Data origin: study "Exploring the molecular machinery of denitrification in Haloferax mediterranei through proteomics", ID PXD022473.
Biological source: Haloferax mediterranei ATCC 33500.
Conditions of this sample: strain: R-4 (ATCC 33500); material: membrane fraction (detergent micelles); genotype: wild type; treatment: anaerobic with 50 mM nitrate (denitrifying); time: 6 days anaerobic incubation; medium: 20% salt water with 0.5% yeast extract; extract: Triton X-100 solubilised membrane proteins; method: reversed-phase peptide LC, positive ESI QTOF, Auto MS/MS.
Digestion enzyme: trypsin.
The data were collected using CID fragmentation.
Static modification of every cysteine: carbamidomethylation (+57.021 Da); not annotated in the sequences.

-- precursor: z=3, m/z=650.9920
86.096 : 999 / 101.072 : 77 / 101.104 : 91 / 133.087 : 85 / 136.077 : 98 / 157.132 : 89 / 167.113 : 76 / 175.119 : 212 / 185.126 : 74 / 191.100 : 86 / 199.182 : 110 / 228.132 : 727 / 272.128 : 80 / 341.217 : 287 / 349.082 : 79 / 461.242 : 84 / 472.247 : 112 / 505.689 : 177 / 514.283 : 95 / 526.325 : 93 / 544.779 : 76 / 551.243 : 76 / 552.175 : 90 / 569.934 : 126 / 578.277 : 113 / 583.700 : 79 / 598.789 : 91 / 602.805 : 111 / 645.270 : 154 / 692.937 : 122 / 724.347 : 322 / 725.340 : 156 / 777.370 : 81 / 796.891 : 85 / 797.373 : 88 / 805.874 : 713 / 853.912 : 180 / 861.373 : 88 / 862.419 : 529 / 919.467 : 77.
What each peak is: {"y1 +R": 175.12, "y4 +PAE": 472.25, "y9++": 544.78, "y12++ +TEE": 724.35, "y13++ +Y": 805.87, "y14++ +L": 862.42, "b2 +(carb)-AI": 228.13, "b3 +L": 341.22, "y13-NH3++": 797.37, "y14-NH3++": 853.91, "imm(L/I)": 86.10, "imm(Y)": 136.08}
Top candidate: (carb)-AILYTEEIRDMTPAER, 30%